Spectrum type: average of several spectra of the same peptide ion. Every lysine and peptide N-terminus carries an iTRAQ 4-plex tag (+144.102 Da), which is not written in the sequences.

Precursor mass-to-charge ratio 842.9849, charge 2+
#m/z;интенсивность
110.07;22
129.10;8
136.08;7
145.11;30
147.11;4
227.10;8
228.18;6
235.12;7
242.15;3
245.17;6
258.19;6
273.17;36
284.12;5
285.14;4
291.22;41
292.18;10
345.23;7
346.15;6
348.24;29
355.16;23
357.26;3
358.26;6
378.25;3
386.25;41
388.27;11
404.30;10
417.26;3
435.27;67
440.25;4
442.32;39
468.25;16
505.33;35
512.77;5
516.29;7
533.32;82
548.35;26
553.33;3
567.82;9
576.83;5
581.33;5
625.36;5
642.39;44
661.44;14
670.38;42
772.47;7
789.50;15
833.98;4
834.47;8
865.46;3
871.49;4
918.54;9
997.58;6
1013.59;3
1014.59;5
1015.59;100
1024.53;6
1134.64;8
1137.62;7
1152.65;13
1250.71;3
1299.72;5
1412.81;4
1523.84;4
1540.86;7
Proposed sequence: QLFHPEQLISGK [99%]
Modified residues: only the fixed ones
Molecular formula: C72[13C]6H125N19[15N]2O20
Bond coverage: 11 of 11
Ions assigned: y1 291.22; y2 348.24; y3 435.27; y4 548.35; y5 661.44; y6 789.50; y7 918.54; y8 1015.59; y9 1152.65; y9^2+ 576.83; y10 1299.72; y11 1412.81; b1 273.17; b2 386.25; b3 533.32; b4 670.38; b7 1024.53; b7^2+ 512.77; b8 1137.62; b9 1250.71; y3-18 417.26; y6-17 772.47; y8-18 997.58; y9-18 1134.64; y9-18^2+ 567.82; b3-17 516.29; a1 245.17; a2 358.26; a3 505.33; a4 642.39; prec-18^2+ 833.98; prec-17^2+ 834.47; internal PE 227.10; internal HP 235.12; internal QL 242.15; internal FH 285.14; internal PEQ 355.16; internal PEQL 468.25; internal PEQLI 581.33; H immonium 110.07; cleaved tag 145.11

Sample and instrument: Origin (species): Plasmodium falciparum. These are HCD spectra.